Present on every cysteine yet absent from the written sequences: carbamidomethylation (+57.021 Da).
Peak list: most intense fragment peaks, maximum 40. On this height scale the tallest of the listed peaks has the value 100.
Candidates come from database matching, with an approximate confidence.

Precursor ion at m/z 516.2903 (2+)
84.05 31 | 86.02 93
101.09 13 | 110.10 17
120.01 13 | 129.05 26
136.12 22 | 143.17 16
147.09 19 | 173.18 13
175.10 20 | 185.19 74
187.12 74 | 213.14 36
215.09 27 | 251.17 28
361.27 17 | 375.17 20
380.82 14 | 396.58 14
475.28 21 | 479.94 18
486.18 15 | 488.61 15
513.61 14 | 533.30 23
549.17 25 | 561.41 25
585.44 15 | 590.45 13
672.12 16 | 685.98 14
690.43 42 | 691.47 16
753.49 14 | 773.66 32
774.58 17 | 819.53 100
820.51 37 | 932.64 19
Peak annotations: 175.10: y1, 375.17: y3, 561.41: y5, 690.43: y6, 819.53: y7, 932.64: y8, 213.14: b2, 185.19: a2, 86.02: immonium L/I, 691.47: y6 M+1, 820.51: y7 M+1
Possible peptides:
1) VLEESVLSR	firm, 99%
Molecular formula: C44H78N12O16
Calculated mass: 1030.5659 Da
Precursor error: +0.2 ppm
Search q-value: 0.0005
Protein's organism: Toxoplasma gondii
Observed mass: 1030.566 Da
Order not shown by the fragments: S5-V6, L7-S8

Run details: The sample derives from Toxoplasma gondii. Digestion: trypsin. The experiment used Orbitrap Eclipse as its mass spectrometer. Expect fragment mass errors of up to 0.5 m/z.